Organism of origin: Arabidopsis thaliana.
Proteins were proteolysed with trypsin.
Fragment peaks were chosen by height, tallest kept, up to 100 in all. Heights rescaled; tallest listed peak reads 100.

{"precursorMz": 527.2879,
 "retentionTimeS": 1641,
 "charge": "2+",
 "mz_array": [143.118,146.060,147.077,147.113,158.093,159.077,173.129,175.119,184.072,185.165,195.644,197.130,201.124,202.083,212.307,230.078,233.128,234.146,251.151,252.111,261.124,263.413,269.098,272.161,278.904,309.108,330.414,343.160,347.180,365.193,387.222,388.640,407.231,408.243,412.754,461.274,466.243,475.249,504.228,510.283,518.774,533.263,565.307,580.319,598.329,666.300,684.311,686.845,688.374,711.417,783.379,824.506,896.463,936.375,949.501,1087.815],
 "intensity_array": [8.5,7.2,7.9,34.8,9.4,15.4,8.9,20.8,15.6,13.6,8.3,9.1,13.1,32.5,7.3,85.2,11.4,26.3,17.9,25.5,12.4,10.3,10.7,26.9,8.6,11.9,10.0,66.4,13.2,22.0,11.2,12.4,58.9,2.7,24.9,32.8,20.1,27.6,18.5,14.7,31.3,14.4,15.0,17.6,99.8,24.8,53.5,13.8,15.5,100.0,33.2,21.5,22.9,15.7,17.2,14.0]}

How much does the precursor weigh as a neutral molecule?
1052.561 Da, i.e. (m/z − 1.00728) × 2.

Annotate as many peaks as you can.
147.113: y1
173.129: int LS-CO
201.124: int LS
202.083: a2
230.078: b2
234.146: y2
251.151: int LH
252.111: int HN
343.160: b3
365.193: int LHN
412.754: y7^2
461.274: y4
518.774: parent-NH3^2
580.319: y5-H2O
598.329: y5
711.417: y6
824.506: y7

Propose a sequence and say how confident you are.
#1 NDLLHNLSK, probability 99%

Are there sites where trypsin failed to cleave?
There are none.

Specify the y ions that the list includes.
y1, y2, y4, y5, y6 and y7.